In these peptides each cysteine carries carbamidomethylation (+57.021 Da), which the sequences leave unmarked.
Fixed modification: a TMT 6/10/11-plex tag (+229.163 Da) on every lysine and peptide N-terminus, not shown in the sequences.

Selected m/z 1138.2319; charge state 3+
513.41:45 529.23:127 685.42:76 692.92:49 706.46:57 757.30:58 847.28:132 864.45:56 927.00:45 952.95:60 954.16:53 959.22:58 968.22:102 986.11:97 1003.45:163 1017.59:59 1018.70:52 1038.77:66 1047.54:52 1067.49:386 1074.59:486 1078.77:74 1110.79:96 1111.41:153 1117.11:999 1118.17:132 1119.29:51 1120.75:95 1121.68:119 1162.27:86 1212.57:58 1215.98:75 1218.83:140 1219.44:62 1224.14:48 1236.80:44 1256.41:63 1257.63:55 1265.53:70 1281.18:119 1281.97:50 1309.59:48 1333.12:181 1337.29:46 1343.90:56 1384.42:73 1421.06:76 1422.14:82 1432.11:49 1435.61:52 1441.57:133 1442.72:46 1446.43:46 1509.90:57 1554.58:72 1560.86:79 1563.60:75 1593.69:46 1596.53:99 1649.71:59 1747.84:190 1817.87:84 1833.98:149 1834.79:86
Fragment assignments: 864.45 (y5), 1281.18 (y21^2), 1309.59 (y22^2 +G), 1422.14 (y24^2 +PQ), 513.41 (b3 +GPE), 692.92 (b12^2), 1441.57 (b13 +G), 847.28 (b16^2 +PPG), 952.95 (b18^2 +PD), 1017.59 (b19^2 +E), 1162.27 (b21^2 +CE), 1218.83 (b22^2 +I), 1442.72 (b13 isotope)
Peptide: GPEGPQGPP[Oxidation]GHQGPPGPDECEILDIIM[Oxidation]K (65%); else GPEGPQGP[Oxidation]PGHQGPPGPDECEILDIIM[Oxidation]K (5%)
Precursor neutral mass: 3411.674 Da

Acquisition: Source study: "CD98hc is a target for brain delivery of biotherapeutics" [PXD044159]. Taxon: Homo sapiens. Peptides were generated by digestion with trypsin. Tandem mass spectra were obtained on Orbitrap Fusion by means of CID fragmentation. Fragment m/z values are accurate only to about 0.5.